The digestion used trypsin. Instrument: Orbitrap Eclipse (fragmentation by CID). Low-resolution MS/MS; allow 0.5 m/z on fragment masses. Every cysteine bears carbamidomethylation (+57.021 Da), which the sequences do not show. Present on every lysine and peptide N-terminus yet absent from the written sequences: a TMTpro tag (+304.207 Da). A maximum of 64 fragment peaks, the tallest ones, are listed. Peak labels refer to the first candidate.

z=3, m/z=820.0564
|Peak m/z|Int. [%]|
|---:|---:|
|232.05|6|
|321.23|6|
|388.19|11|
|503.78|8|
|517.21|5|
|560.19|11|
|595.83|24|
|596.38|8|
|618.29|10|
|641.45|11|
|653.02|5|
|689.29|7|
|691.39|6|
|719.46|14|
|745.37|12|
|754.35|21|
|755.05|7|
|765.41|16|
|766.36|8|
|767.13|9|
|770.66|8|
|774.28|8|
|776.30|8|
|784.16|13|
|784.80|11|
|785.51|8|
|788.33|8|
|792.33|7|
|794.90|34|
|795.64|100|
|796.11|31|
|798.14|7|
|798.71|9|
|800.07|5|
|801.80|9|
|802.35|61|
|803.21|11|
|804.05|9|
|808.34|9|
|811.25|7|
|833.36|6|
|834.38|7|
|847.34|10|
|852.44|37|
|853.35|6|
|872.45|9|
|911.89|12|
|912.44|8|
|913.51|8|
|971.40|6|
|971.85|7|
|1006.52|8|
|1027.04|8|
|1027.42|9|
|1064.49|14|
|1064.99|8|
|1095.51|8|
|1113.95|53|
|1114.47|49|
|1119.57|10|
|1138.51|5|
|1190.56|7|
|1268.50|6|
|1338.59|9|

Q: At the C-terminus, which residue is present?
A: It is arginine (R).

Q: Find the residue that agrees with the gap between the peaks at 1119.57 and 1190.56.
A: Subtraction gives 70.99, which matches the residue mass of alanine (A) (71.04).

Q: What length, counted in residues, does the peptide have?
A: Number of residues: 21.

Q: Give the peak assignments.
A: 232.05: y2 +GR, 388.19: y4 +GV, 517.21: y5 +E, 618.29: y6 +T, 765.41: y7 +F, 852.44: y8 +S, 1268.50: y12, 784.80: y15^2 +DLA, 691.39: b4, 1006.52: b7 +EAD, 1119.57: b8 +L, 1190.56: b9 +A, 595.83: b9^2, 754.35: b12^2 +DDS, 847.34: b14^2 +VS, 971.40: b16^2 +FT, 1064.49: b18^2 +EG, 1113.95: b19^2 +V, 834.38: y8-H2O, 802.35: b5-H2O, 745.37: b12-H2O^2, 794.90: b13-H2O^2, 911.89: b15-H2O^2, 1027.04: b17-H2O^2, 766.36: y7 13C, 803.21: b5-H2O 13C, 853.35: y8 13C

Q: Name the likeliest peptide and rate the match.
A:
- DAAEEADLADDSVSFTEGVGR 99%

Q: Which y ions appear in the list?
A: y2, y4, y5, y6, y7, y8, y12 and y15.